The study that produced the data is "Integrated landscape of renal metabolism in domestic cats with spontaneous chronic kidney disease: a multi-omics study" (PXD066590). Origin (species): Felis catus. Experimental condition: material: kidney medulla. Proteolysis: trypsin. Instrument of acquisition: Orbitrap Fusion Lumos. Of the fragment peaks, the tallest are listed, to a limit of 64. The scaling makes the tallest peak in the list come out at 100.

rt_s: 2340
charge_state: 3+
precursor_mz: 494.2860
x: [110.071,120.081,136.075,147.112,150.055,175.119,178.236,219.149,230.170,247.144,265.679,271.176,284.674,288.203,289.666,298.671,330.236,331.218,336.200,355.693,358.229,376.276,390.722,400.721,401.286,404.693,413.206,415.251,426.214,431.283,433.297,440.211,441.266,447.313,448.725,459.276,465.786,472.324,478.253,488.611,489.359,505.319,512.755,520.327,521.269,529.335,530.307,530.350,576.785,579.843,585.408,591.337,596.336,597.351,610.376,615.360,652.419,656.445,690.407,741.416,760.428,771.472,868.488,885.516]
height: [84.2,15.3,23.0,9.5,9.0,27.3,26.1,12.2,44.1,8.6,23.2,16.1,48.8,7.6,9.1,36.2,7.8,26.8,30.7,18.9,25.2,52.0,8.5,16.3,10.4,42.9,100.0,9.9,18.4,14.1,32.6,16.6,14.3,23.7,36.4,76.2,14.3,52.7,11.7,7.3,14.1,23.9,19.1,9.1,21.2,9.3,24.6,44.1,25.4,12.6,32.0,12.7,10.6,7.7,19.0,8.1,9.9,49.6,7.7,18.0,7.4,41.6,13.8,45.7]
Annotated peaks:
- 110.07: immonium H
- 175.12: y1
- 230.17: cleaved tag
- 271.18: y2-NH3
- 288.20: y2
- 289.67: b4-H2O²⁺
- 298.67: b4²⁺
- 330.24: a2
- 355.69: b5²⁺
- 358.23: b2
- 401.29: y3
- 404.69: b6-NH3²⁺
- 413.21: b6²⁺
- 431.28: a3
- 440.21: b7-NH3²⁺
- 441.27: b3-H2O
- 448.73: b7²⁺
- 459.28: b3
- 472.32: y4
- 488.61: parent-NH3³⁺
- 585.41: y5
- 596.34: b4
- 656.45: y6
- 771.47: y7
- 868.49: y8-NH3
- 885.52: y8
Potential peptides:
* (+229.16)-GATHNDALAILR, 0.99
Modified residues: a TMT 6/10/11-plex tag on the N-terminus | Molecular formula: C61[13C]4H110N19[15N]O19 | Calculated mass: 1479.8361 Da | Share of listed intensity explained: 54% | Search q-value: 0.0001 | Taxon: Felis catus